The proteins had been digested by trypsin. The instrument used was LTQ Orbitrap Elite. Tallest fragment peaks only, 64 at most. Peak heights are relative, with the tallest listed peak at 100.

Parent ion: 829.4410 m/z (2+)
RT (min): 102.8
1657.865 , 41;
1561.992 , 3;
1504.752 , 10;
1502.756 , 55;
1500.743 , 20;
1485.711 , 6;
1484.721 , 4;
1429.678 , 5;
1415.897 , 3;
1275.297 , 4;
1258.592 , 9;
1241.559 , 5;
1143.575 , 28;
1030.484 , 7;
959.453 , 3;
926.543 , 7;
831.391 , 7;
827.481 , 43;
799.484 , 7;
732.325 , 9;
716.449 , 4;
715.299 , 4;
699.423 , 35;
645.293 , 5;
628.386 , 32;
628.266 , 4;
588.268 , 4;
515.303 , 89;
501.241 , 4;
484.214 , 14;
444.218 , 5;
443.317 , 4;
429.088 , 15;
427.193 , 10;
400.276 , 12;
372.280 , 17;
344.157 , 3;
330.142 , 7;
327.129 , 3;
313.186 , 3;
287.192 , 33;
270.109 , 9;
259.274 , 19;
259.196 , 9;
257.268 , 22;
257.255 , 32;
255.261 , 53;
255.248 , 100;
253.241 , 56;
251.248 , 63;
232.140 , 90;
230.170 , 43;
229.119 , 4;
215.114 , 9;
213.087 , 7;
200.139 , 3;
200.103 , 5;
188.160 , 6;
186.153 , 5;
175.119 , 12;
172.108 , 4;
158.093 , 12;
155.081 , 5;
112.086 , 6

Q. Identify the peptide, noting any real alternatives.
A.
- [TMT6plex]-GIDLAQVSGSGPDGR 0.99

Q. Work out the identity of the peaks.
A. y1 = 175.119; y2 = 232.140; y4 = 444.218; y5 = 501.241; y6 = 588.268; y7 = 645.293; y8 = 732.325; y9 = 831.391; y10 = 959.453; y11 = 1030.484; y12 = 1143.575; y13 = 1258.592; b1 = 287.192; b2 = 400.276; b3 = 515.303; b4 = 628.386; b5 = 699.423; b6 = 827.481; b7 = 926.543; y1-NH3 = 158.093; y2-NH3 = 215.114; y3-NH3 = 330.142; y4-NH3 = 427.193; y5-NH3 = 484.214; y7-NH3 = 628.266; y8-NH3 = 715.299; a1 = 259.196; a2 = 372.280; a6 = 799.484; precursor = 1657.865; internal GP = 155.081; internal AQ-CO = 172.108; internal AQ = 200.103; internal PD = 213.087; internal ID = 229.119; internal GPD = 270.109; internal LAQ = 313.186; internal GPDG = 327.129; immonium R-NH3 = 112.086; tag ion = 230.170

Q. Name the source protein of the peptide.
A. Acetyltransferase component of pyruvate dehydrogenase complex (A0A3Q2CYJ8), residues 349 to 363.

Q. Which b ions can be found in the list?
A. b1, b2, b3, b4, b5, b6 and b7.

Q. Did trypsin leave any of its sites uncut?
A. The peptide contains none.